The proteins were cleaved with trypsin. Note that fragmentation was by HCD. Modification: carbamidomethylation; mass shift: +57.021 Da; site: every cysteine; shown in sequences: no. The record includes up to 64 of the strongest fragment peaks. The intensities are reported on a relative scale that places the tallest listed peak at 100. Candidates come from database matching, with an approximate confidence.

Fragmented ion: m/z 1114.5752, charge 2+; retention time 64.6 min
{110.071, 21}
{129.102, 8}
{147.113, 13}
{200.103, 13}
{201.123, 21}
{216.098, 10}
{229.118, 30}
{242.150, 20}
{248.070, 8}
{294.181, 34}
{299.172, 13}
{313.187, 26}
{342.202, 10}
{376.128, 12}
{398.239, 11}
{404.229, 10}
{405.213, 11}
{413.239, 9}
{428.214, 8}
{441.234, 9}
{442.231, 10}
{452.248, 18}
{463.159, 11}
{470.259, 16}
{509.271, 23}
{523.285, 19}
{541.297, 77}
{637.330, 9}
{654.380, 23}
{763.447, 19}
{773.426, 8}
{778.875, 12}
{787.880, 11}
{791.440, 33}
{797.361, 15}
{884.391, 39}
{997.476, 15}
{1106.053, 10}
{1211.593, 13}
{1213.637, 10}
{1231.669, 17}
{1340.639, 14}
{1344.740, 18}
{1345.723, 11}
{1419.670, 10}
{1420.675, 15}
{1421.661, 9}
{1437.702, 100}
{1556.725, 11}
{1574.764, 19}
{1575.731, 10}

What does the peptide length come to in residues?
Residues: 19.

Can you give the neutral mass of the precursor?
With 1.00728 as the proton mass, (m/z − 1.00728) × 2 = 2227.136 Da.

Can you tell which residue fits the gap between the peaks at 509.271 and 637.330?
Here the gap is 128.059, a match for glutamine (Q) with its residue mass of 128.059.

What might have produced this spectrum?
EVIQALHPETLISCQSQFK - confident, 99%

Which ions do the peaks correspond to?
110.071 -> H immonium, 129.102 -> y1-H2O, 147.113 -> y1, 200.103 -> int. QA, 201.123 -> a2, 216.098 -> int. QS, 229.118 -> b2, 242.150 -> int. IQ, 248.070 -> int. SC, 294.181 -> y2, 313.187 -> int. IQA, 342.202 -> b3, 376.128 -> int. SCQ, 404.229 -> y3-H2O, 405.213 -> y3-NH3, 441.234 -> int. PETL, 452.248 -> b4-H2O, 463.159 -> int. SCQS, 470.259 -> b4, 509.271 -> y4, 523.285 -> b5-H2O, 541.297 -> b5, 637.330 -> y5, 654.380 -> b6, 763.447 -> a7, 773.426 -> b7-H2O, 778.875 -> y13-H2O 2+, 787.880 -> y13 2+, 791.440 -> b7, 797.361 -> y6, 884.391 -> y7, 997.476 -> y8, 1106.053 -> p-NH3 2+, 1231.669 -> b11, 1340.639 -> y11, 1344.740 -> b12, 1420.675 -> y12-NH3, 1437.702 -> y12, 1574.764 -> y13

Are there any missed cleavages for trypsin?
There are none.

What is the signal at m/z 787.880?
The ion at m/z 787.880 is y13 2+, corresponding to the last 13 residues (HPETLISCQSQFK), charge 2+.

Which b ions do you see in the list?
b2, b3, b4, b5, b6, b7, b11 and b12.